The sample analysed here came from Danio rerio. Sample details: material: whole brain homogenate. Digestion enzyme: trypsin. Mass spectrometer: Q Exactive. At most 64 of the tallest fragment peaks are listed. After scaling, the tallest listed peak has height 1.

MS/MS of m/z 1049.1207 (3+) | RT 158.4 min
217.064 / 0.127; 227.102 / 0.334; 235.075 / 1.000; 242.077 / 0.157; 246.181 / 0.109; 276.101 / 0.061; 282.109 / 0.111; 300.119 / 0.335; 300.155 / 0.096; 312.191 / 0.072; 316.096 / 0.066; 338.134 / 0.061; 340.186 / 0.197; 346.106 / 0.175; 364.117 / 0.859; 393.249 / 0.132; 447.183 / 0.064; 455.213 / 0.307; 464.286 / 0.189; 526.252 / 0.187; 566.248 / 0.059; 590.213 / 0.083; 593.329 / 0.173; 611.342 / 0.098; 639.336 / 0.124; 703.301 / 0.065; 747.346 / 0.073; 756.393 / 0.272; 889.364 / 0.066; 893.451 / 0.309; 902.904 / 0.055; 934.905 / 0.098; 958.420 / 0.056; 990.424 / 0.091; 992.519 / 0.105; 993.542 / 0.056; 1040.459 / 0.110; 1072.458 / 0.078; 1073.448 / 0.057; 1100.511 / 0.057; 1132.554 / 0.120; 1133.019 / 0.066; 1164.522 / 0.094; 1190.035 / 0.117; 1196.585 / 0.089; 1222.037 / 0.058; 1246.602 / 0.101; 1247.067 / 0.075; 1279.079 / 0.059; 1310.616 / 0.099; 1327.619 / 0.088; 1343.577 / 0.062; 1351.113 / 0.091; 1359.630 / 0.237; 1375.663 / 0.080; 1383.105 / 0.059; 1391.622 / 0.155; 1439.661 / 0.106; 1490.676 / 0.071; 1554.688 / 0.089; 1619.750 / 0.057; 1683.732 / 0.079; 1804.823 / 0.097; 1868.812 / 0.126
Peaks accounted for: no assignments
Peptide candidates:
#1 AYDGVLTVTMDQGEQNFYEAFNAAQESF (0.60)
#2 RPSRGGLNMSNHSNNNNNDHSNSYSESR (0.10)
Precursor neutral mass: 3144.340 Da